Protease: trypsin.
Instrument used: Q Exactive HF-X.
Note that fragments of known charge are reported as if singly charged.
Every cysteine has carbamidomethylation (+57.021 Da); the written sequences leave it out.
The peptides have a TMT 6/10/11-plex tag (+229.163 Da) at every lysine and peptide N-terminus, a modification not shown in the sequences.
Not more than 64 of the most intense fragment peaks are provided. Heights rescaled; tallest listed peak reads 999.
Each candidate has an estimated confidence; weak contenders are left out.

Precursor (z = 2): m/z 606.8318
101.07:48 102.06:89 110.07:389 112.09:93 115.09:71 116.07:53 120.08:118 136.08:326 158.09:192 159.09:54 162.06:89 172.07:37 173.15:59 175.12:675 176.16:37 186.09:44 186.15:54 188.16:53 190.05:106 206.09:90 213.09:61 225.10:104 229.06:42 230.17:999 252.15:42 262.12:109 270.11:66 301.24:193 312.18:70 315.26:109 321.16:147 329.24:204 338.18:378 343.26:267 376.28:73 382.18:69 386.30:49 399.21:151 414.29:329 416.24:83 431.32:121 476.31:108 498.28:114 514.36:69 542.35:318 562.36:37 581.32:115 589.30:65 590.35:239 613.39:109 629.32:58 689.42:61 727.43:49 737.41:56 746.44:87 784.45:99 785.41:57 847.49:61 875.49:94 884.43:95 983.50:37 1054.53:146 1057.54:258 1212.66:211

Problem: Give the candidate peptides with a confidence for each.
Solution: VFNVGEYR [99%]

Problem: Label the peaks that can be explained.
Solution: 230.17 -> intact tag, 175.12 -> y1, 338.18 -> y2, 136.08 -> imm. Y, 590.35 -> b3, 1212.66 -> p, 329.24 -> b1, 301.24 -> a1, 158.09 -> y1-NH3, 321.16 -> y2-NH3, 120.08 -> imm. F, 476.31 -> b2, 884.43 -> y7, 875.49 -> b6, 112.09 -> imm. R-NH3, 102.06 -> imm. E, 746.44 -> b5, 847.49 -> a6, 689.42 -> b4, 562.36 -> a3

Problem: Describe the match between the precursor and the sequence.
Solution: Expected m/z 606.8324; deviation -0.9 ppm.

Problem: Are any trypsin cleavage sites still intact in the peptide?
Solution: None were missed.

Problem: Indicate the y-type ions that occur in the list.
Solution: y1, y2 and y7.